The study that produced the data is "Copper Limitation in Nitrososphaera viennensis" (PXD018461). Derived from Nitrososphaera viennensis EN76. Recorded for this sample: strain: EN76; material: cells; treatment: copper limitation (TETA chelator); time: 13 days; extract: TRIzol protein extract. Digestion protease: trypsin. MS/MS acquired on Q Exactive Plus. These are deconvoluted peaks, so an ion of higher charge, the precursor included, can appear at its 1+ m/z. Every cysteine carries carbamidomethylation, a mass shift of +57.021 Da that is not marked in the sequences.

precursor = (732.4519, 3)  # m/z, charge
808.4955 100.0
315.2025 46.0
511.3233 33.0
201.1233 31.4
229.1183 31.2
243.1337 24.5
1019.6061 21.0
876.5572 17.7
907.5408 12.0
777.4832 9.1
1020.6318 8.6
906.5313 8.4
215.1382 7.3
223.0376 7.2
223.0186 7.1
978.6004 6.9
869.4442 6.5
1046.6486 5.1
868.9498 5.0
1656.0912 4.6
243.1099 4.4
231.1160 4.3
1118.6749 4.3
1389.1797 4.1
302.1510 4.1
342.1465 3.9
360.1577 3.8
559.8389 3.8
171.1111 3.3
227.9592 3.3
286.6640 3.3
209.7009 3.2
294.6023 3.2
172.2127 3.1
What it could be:
1. IEPPKDLLIVVAVPSIPVPAK, 90%
Modified residues: none
Monoisotopic mass: 2194.3341 Da
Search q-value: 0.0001
Protein match: Homoserine kinase (thrB, A0A060HNB0)
Taxon: Nitrososphaera viennensis
Order not fixed by the main ion series: I1-E2, P3-L8, A12-V13, P14-I16, P17-V18, P19-K21
Interpreted peaks: 315.20 y3 | 511.32 y5 | 808.50 y8 | 978.60 y10 | 243.13 b2 | 906.53 b8 | 1019.61 b9 | 1118.67 b10 | 559.84 b10++ | 201.12 y2-NH3 | 777.48 b15-H2O++ | 215.14 a2 | 171.11 internal VA | 229.12 internal DL